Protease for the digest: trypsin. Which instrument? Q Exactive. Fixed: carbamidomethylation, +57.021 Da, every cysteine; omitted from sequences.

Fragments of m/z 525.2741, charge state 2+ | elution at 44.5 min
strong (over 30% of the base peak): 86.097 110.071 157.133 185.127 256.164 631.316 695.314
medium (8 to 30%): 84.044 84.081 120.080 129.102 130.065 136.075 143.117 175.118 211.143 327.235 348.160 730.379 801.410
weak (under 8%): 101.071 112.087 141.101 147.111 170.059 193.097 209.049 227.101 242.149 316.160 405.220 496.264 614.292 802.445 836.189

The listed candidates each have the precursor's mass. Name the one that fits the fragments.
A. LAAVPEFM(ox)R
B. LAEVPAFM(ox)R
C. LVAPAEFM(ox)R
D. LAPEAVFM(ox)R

A, which is LAAVPEFM(ox)R.

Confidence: probable, 95%
Assignments: {"84.044": "imm(E-H2O)", "86.097": "imm(L/I)", "112.087": "imm(R-NH3)", "120.080": "imm(F)", "157.133": "a2", "175.118": "y1", "185.127": "b2", "227.101": "internal PE", "242.149": "internal AAV", "256.164": "b3", "316.160": "y5-CH4SO^2", "348.160": "y5^2", "405.220": "y3-CH4SO", "631.316": "y5-CH4SO", "695.314": "y5", "730.379": "y6-CH4SO"}